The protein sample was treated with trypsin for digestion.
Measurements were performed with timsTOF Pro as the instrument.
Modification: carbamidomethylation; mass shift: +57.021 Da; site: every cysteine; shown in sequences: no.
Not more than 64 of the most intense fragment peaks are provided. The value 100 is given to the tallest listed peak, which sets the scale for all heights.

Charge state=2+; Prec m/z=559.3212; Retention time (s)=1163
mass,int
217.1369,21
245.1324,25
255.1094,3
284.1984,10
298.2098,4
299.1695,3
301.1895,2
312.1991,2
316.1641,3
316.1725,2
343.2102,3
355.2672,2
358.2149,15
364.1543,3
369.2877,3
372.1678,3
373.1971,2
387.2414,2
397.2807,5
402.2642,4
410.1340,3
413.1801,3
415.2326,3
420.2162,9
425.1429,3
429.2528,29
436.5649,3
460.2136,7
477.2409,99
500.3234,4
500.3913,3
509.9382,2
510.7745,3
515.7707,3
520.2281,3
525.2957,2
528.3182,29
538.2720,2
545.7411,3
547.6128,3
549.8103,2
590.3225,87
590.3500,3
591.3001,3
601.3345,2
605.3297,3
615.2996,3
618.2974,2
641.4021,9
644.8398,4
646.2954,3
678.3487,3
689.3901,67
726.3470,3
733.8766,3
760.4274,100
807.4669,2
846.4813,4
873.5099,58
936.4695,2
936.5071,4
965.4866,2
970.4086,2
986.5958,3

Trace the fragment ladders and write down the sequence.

The 2+ precursor at m/z 559.3212 corresponds to a neutral mass of 1116.628 Da.

The y ions, taken from the C-terminus, build up from water plus a proton (19.018):
y? 420.2162: +401.1984 = a gap of unknown composition
y? 477.2409: +57.0247 = G
y? 590.3225: +113.0816 = L/I
y? 689.3901: +99.0676 = V
y? 760.4274: +71.0373 = A
y? 873.5099: +113.0825 = L/I
y? 986.5958: +113.0859 = L/I
Final y -> MH+: 131.04 = M

b series, reading in from the N-terminus, initial value a proton (1.007):
b2 245.1324: +244.1251 = a gap that fits F + P, or L/I + M (order open)
b3 358.2149: +113.0825 = L/I
b4 429.2528: +71.0379 = A
b5 528.3182: +99.0654 = V
b6 641.4021: +113.0839 = L/I

From these steps alone: MLLAVLG<401.1984>. L stands for leucine or isoleucine, which have the same mass.

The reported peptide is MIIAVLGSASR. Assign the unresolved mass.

Gap 401.1984 -> SASR (401.202)
Total: 1116.633 Da calculated, 1116.628 Da from the precursor.

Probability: 0.99
Peak labels: 760.4274: y8, 477.2409: y5, 590.3225: y6, 689.3901: y7, 873.5099: y9, 528.3182: b5, 429.2528: b4, 245.1324: b2, 217.1369: a2, 358.2149: b3, 420.2162: y4, 641.4021: b6, 460.2136: y5-NH3, 397.2807: internal-IIAV, 500.3234: a5, 298.2098: internal-IIA, 986.5958: y10